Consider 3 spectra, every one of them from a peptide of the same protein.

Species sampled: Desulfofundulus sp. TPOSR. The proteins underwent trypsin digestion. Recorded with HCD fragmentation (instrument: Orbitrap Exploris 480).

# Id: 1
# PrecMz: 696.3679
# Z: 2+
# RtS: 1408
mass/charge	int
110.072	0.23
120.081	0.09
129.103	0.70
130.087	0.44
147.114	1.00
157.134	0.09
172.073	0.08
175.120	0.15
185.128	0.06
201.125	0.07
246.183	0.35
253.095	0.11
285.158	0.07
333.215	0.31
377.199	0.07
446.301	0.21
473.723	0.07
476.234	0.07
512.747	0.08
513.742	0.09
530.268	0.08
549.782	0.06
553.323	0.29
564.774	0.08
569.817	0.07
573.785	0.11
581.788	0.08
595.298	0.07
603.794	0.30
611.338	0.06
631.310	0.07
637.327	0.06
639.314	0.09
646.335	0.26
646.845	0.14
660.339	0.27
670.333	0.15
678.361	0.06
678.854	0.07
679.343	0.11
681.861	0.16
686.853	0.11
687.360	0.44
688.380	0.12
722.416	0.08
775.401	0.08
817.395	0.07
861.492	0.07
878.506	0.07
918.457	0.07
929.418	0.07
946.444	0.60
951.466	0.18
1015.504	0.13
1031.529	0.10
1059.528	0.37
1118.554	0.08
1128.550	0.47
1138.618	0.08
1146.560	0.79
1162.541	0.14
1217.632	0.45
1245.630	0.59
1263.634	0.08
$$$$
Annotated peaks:
y1 +K: 147.114
y2 +V: 246.183
y3 +S: 333.215
y4 +L: 446.301
y6 +FE: 722.416
y7 +R: 878.506
y9^2+ +QV: 553.323
b2 +GN: 172.073
b6: 670.333
b7 +F: 817.395
b8 +E: 946.444
b8^2+: 473.723
b9 +L: 1059.528
b9^2+: 530.268
b10 +S: 1146.560
b10^2+: 573.785
b11 +V: 1245.630
y1-H2O: 129.103
y1-NH3: 130.087
y7-NH3: 861.492
b8-NH3: 929.418
b10-H2O: 1128.550
b10-H2O^2+: 564.774
a9: 1031.529
a11: 1217.632
prec-H2O^2+: 687.360
int(LS): 201.125
immonium F: 120.081
Best candidate: GNDQVRFELSVK
Probability correct: 99%

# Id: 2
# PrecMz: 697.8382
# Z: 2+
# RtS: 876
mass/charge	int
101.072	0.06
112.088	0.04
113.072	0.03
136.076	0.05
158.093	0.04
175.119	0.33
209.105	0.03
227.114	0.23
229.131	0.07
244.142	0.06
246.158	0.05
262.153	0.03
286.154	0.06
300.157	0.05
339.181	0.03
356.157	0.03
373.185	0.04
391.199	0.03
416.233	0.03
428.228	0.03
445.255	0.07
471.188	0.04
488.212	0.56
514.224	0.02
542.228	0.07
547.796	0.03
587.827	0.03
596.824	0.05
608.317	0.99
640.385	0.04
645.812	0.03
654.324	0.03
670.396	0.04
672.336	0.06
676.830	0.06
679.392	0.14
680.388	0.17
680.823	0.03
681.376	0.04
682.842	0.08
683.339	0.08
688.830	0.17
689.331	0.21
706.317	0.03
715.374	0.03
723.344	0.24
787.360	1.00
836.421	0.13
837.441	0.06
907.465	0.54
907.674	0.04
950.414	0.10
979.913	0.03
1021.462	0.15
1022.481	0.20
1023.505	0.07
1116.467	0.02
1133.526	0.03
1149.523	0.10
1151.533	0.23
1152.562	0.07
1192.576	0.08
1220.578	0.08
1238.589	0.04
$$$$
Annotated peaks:
y1 +R: 175.119
y2 +A: 246.158
y4 +AQ: 445.255
y5 +Y: 608.317
y6 +D: 723.344
y7 +I: 836.421
y8 +A: 907.465
y9 +D: 1022.481
y10 +E: 1151.533
y11^2+ +R: 654.324
b2 +SR: 244.142
b3 +E: 373.185
b4 +D: 488.212
b6 +AI: 672.336
b7 +D: 787.360
b8 +Y: 950.414
b9 +A: 1021.462
b10 +Q: 1149.523
y1-NH3: 158.093
y2-NH3: 229.131
y4-NH3: 428.228
y6-NH3: 706.317
y10-H2O: 1133.526
y11-NH3^2+: 645.812
b2-NH3: 227.114
b3-NH3: 356.157
b4-NH3: 471.188
b5-NH3: 542.228
prec-H2O^2+: 688.830
prec-NH3^2+: 689.331
int(RE): 286.154
int(DAI): 300.157
immonium Q: 101.072
immonium R-NH3: 112.088
immonium Y: 136.076
Best candidate: SREDAIDYAQAR
Probability correct: 99%

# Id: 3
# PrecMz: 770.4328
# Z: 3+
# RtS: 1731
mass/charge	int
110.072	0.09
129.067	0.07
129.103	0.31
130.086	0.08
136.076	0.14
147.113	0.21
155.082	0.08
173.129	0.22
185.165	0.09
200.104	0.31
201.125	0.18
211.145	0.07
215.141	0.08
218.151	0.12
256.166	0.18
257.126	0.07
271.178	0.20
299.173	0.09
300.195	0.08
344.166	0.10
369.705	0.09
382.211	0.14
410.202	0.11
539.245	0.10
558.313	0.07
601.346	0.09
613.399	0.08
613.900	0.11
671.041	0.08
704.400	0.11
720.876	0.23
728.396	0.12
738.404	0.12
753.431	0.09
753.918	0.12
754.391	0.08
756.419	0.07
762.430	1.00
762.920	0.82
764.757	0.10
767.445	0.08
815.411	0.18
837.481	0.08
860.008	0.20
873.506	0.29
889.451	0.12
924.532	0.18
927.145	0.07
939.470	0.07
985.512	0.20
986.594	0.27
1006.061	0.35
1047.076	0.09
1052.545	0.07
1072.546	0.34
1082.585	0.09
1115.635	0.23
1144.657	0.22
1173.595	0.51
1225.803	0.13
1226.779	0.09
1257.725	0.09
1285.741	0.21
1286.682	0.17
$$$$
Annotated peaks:
y1 +K: 147.113
y2 +A: 218.151
y9: 986.594
y11 +GT: 1144.657
y14^2+ +YLL: 767.445
y16^2+ +GK: 860.008
y17^2+ +E: 924.532
y18^2+ +Y: 1006.061
b2 +AG: 129.067
b3 +A: 200.104
b4 +V: 299.173
b9: 939.470
b10 +L: 1052.545
y1-H2O: 129.103
y1-NH3: 130.086
y2-NH3: 201.125
y19-NH3^2+: 1047.076
a4: 271.178
prec-NH3^3+: 764.757
immonium Y: 136.076
Best candidate: AGAVYEGKYLLGTSMARPLIAK
Probability correct: 99%

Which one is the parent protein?
Argininosuccinate synthase (argG, A0A1M6J1U4, Desulfofundulus thermosubterraneus).

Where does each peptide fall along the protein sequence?
AGAVYEGKYLLGTSMARPLIAK (77-98), GNDQVRFELSVK (120-131), SREDAIDYAQAR (150-161).

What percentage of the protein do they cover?
11% coverage, from 46 of 403 residues.